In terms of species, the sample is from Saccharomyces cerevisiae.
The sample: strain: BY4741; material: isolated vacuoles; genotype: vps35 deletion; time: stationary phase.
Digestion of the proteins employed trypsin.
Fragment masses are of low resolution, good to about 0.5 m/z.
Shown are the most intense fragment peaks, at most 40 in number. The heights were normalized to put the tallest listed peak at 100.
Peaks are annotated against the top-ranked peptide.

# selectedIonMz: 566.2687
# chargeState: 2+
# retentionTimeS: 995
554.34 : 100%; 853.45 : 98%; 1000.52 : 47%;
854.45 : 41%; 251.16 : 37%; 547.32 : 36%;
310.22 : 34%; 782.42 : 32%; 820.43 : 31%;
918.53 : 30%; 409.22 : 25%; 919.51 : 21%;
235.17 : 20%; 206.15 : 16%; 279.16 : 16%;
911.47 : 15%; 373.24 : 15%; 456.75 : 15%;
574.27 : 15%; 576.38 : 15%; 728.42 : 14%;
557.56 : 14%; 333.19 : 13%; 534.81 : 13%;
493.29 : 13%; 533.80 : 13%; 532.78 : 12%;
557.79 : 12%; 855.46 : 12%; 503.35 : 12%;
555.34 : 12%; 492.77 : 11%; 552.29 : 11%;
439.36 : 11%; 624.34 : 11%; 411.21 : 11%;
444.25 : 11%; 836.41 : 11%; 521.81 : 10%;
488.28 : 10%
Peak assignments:
310.22  y2 +YK
554.34  y4 +PF
782.42  y6 +NN
853.45  y7 +A
1000.52  y8 +F
279.16  b2 +MF
439.36  y3-H2O
836.41  y7-NH3
333.19  b3-NH3
251.16  a2
557.56  precursor-H2O++
555.34  y4 13C
854.45  y7 13C
Peptide call: MFANNPFYK
ID confidence: confident
Modified residues: none
Elemental formula: C54H74N12O13S
Theoretical neutral mass: 1130.5219 Da
Share of listed intensity explained: 52%
Bonds covered: 5 of 8
Organism: Saccharomyces cerevisiae
Measured neutral mass: 1130.523 Da
Stretches of unproven order: P6-F7, Y8-K9